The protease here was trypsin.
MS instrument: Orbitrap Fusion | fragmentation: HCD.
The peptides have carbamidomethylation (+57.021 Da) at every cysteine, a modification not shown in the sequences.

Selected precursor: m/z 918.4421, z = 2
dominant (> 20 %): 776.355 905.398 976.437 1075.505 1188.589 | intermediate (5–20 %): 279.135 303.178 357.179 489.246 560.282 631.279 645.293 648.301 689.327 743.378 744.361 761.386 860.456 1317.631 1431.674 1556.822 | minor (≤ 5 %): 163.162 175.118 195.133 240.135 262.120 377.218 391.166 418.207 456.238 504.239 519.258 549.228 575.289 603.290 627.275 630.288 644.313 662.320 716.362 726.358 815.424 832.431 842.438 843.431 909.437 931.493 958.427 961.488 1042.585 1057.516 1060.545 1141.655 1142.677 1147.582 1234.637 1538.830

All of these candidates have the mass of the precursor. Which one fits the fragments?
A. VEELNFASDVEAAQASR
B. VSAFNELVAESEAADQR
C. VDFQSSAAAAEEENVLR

Answer: B, VSAFNELVAESEAADQR. b and y ions that find a matching peak: 1 for A, 19 for B and 1 for C.

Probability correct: 0.99
Labelled peaks: 175.118 y1, 240.135 b3-H2O, 262.120 internal-FN, 303.178 y2, 357.179 internal-NEL, 418.207 y3, 489.246 y4, 519.258 b5, 560.282 y5, 630.288 b6-H2O, 631.279 b6-NH3, 648.301 b6, 689.327 y6, 743.378 b7-H2O, 744.361 b7-NH3, 761.386 b7, 776.355 y7, 842.438 b8-H2O, 843.431 b8-NH3, 860.456 b8, 905.398 y8, 909.437 parent-H2O 2+, 931.493 b9, 958.427 y9-H2O, 976.437 y9, 1060.545 b10, 1075.505 y10, 1188.589 y11, 1317.631 y12, 1431.674 y13